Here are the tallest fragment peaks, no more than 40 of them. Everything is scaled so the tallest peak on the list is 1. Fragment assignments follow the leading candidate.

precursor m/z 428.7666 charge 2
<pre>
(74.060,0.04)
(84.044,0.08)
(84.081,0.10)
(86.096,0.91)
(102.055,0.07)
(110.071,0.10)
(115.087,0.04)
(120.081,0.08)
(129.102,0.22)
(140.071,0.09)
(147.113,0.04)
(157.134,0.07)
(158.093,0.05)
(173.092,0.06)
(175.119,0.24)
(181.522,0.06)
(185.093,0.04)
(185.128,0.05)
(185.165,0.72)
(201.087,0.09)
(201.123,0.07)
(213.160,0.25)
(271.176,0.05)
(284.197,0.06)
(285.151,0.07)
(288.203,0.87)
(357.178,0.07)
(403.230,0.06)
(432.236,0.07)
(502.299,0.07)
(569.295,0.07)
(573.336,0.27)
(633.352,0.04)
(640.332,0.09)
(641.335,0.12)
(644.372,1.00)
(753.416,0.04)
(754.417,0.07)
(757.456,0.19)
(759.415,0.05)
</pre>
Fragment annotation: {"175.119": "y(1)", "288.203": "y(2)", "403.230": "y(3)", "502.299": "y(4)", "573.336": "y(5)", "644.372": "y(6)", "757.456": "y(7)", "213.160": "b(2)", "284.197": "b(3)", "158.093": "y(1)-NH3", "271.176": "y(2)-NH3", "185.165": "a(2)", "157.134": "LA-CO internal", "185.128": "LA internal", "357.178": "AAVD internal", "86.096": "imm(L/I)"}
Best candidate: VLAAVDLR, 0.99
Elemental formula: C38H69N11O11
Precursor error: +1.0 ppm
Explained intensity: 73%
Precursor neutral mass: 855.519 Da
Probably mixed in: ETAEVIAHWAR (3+), giving y(3) 432.236, y(4) 569.295, y(5) 640.332, y(6) 753.416

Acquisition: Sample: Toxoplasma gondii ME49. Bead-bound proteins boiled in reducing buffer, partly separated on 12% Bis-Tris gel, Coomassie-stained, excised, reduced, alkylated, trypsin-digested in gel; 2 h C18 nanoLC on Orbitrap Eclipse, data-dependent HCD MS2. Sample details: strain: ME49; extract: in-gel tryptic digest. The protease used was trypsin. Source instrument: Orbitrap Eclipse.